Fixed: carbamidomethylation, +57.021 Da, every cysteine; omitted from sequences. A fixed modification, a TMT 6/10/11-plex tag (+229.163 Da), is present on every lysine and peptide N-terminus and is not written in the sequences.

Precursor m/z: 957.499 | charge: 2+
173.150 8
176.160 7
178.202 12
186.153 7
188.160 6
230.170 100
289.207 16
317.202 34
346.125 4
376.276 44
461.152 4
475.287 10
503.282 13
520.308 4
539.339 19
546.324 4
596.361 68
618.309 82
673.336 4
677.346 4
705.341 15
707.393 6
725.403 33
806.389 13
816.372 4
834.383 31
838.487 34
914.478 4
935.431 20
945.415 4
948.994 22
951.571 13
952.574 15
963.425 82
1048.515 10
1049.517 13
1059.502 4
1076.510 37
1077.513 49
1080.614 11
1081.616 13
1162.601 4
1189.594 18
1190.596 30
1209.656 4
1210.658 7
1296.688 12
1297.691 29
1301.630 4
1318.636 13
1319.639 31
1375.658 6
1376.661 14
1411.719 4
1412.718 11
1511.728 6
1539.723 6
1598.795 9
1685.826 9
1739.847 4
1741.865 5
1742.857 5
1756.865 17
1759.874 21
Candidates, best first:
1. SWDSEEILEGYK	almost certain
Formula: C81[13C]8H134N16[15N]2O28 | Monoisotopic mass: 1912.9824 Da | Intensity explained: 74% | From protein: Asparagine--tRNA ligase, cytoplasmic (Nars1, Q8BP47) | Residues: 490-501 | Stretches of unproven order: none
Fragment assignments:
230.17 → whole tag
289.21 → a_1
317.20 → b_1
346.13 → int. SEE
376.28 → y_1
461.15 → int. DSEE
475.29 → a_2
503.28 → b_2
539.34 → y_2
596.36 → y_3
618.31 → b_3
677.35 → a_4
705.34 → b_4
707.39 → y_4-H2O
725.40 → y_4
806.39 → a_5
816.37 → b_5-H2O
834.38 → b_5
838.49 → y_5
935.43 → a_6
945.42 → b_6-H2O
951.57 → y_6
952.57 → y_6 13C
963.43 → b_6
1048.52 → a_7
1049.52 → a_7 13C
1076.51 → b_7
1077.51 → b_7 13C
1080.61 → y_7
1081.62 → y_7 13C
1189.59 → b_8
1209.66 → y_8
1296.69 → y_9
1318.64 → b_9
1375.66 → b_10
1411.72 → y_10

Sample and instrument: Species: Mus musculus. Sample details: run type: fraction series; material: liver; genotype: Hlcs floxed; time: 24 h fasted; tmt mix: eGFP-injected control and iCre-injected Hlcs liver knockout; fraction: 14. Digestion: trypsin. Measured on Orbitrap Fusion Lumos (HCD).